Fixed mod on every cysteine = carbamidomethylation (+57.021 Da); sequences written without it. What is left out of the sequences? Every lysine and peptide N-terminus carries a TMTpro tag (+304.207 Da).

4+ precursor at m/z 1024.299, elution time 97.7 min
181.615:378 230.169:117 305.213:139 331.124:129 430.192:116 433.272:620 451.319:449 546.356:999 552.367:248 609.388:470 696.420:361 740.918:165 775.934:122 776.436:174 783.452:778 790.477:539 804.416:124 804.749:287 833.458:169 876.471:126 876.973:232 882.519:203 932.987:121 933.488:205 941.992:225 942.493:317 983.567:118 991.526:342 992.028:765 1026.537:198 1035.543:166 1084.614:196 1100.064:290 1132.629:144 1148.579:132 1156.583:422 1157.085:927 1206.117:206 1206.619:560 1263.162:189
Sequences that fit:
#1 QIPFPSGTPLHANSMVSENVIQSTAVTTVSSGTK (confidence 0.99)
PTMs: only the fixed ones | Theoretical neutral mass: 4093.1651 Da | Bond coverage: 18 of 33 | Source protein: Aminoacyl tRNA synthase complex-interacting multifunctional protein 1 (AIMP1, Q12904) | Species: Homo sapiens
What each peak is: 451.319 y1+, 552.367 y2+, 609.388 y3+, 696.420 y4+, 783.452 y5+, 882.519 y6+, 983.567 y7+, 1084.614 y8+, 433.272 b1+, 546.356 b2+, 790.477 b4+, 1132.629 b8+, 775.934 b12++, 876.471 b14++, 941.992 b15++, 991.526 b16++, 1156.583 b19++, 1206.117 b20++, 932.987 b15-H2O++, 1026.537 b17-NH3++, 331.124 internal SEN, 430.192 internal VSEN, 305.213 cleaved tag, 776.436 b12++ iso1, 876.973 b14++ iso1, 933.488 b15-H2O++ iso1, 942.493 b15++ iso1, 992.028 b16++ iso1, 1157.085 b19++ iso1, 1206.619 b20++ iso1

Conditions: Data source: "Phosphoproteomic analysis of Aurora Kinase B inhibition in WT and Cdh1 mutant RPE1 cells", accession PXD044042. The sample was obtained from Homo sapiens. Sample conditions: strain: RPE1; material: cells; tmt mix: wild type and Cdh1 mutant, barasertib and untreated. Digestion of the proteins employed trypsin. Instrument: Orbitrap Eclipse, HCD.